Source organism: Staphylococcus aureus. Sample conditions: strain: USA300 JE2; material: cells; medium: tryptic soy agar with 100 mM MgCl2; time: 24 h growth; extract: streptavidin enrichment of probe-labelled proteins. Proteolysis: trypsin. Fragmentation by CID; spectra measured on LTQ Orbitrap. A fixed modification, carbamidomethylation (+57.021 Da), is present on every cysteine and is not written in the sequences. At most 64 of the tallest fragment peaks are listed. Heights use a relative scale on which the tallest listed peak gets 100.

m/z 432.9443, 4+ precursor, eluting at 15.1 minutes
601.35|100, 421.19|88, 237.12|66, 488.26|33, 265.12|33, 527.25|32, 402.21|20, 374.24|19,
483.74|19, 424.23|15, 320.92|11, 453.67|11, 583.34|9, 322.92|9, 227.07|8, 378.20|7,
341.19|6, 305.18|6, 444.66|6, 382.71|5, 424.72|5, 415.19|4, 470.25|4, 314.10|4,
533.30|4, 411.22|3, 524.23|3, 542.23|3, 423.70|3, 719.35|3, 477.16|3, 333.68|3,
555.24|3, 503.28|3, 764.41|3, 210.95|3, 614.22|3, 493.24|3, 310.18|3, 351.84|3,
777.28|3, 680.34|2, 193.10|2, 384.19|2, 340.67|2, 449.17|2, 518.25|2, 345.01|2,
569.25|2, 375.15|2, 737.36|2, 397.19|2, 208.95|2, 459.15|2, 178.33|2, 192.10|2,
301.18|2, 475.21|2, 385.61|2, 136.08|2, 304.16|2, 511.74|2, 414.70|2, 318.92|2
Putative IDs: {"TGFTNADELSHHDER": 0.90}
Calculated monoisotopic mass: 1727.7499 Da | Precursor mass error: -1.1 ppm | Bond coverage: 5 of 14 | Stretches of unproven order: T1-G2, T4-A6, E8-D13, E14-R15
Matched peaks: y2 (304.16); y8++ (511.74); y9++ (569.25); y12+++ (475.21); y13+++ (524.23)